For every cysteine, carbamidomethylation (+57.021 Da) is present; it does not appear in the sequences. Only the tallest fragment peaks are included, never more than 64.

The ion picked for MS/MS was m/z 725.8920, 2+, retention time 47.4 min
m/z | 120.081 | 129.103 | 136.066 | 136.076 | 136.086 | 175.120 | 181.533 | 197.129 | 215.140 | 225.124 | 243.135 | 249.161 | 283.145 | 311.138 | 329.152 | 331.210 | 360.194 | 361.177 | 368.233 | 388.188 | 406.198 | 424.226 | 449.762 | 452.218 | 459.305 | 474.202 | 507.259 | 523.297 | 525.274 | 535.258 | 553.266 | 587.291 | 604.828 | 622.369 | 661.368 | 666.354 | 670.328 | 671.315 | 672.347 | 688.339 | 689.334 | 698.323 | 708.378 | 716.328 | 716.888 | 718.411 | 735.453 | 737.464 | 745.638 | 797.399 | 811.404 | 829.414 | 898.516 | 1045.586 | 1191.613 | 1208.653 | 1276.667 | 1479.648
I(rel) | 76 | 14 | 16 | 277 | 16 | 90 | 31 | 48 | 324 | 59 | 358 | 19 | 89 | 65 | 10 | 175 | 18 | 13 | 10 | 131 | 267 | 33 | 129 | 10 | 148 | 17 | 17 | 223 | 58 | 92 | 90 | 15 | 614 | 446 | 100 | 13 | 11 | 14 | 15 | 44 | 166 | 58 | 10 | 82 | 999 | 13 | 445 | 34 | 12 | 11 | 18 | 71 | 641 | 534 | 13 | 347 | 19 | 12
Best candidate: ELYFYIYKGVR, 0.99
Mods: none | Chemical formula: C72H103N15O17 | Precursor mass error: +2.6 ppm | Explained intensity: 93% | Cleavages seen: 9 of 10 | Protein: WD repeat-containing protein 20 (WDR20, Q8TBZ3) | Protein's organism: Homo sapiens | Precursor neutral mass: 1449.769 Da
Peak annotations:
  175.12 y1
  331.21 y3
  459.31 y4
  622.37 y5
  735.45 y6
  368.23 y6^2+
  898.52 y7
  449.76 y7^2+
  1045.59 y8
  523.30 y8^2+
  1208.65 y9
  604.83 y9^2+
  661.37 y10^2+
  243.14 b2
  406.20 b3
  553.27 b4
  716.33 b5
  829.41 b6
  1276.67 b10
  1191.61 y9-NH3
  225.12 b2-H2O
  388.19 b3-H2O
  535.26 b4-H2O
  698.32 b5-H2O
  811.40 b6-H2O
  215.14 a2
  525.27 a4
  688.34 a5
  716.89 precursor-H2O^2+
  283.15 internal YF-CO
  311.14 internal YF
  424.23 internal LYF
  474.20 internal YFY
  587.29 internal LYFY
  120.08 imm(F)
  136.08 imm(Y)

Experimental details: Species of origin: Homo sapiens. The proteins had been digested by trypsin. Fragmentation method: HCD.